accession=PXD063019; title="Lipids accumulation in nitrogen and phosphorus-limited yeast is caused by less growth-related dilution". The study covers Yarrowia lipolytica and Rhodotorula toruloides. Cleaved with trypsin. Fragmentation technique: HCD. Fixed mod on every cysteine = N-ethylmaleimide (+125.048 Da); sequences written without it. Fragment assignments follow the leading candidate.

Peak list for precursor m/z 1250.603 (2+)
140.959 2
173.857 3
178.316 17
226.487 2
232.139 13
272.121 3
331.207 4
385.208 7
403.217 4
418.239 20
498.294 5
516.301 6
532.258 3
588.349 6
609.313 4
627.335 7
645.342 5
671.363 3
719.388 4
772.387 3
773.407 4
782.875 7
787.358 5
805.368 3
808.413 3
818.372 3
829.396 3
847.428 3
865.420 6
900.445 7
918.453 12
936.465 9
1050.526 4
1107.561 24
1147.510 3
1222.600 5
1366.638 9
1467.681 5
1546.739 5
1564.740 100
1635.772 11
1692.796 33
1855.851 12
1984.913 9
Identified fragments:
m/z 232.14: y2+
m/z 331.21: y3+
m/z 418.24: y4+
m/z 588.35: y6+
m/z 719.39: y7+
m/z 1050.53: y10+
m/z 1107.56: y11+
m/z 1222.60: y12+
m/z 1366.64: y14+
m/z 1467.68: y15+
m/z 1564.74: y16+
m/z 782.88: y16++
m/z 1635.77: y17+
m/z 1692.80: y18+
m/z 1855.85: y19+
m/z 1984.91: y20+
m/z 403.22: b4+
m/z 516.30: b5+
m/z 645.34: b6+
m/z 808.41: b7+
m/z 865.42: b8+
m/z 936.47: b9+
m/z 1546.74: y16-H2O+
m/z 272.12: b3-H2O+
m/z 385.21: b4-H2O+
m/z 498.29: b5-H2O+
m/z 627.34: b6-H2O+
m/z 847.43: b8-H2O+
m/z 918.45: b9-H2O+
Peptide call: TSTLLEYGAPTGSDGPSFMAVSVGR
Confidence: confident
Alternatives: none in contention
Calculated monoisotopic mass: 2499.1952 Da
Bonds covered: 16 of 24
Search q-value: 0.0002
Observed mass: 2499.191 Da
Order not shown by the fragments: T1-L4, G12-S13, P16-F18, A20-V21, G24-R25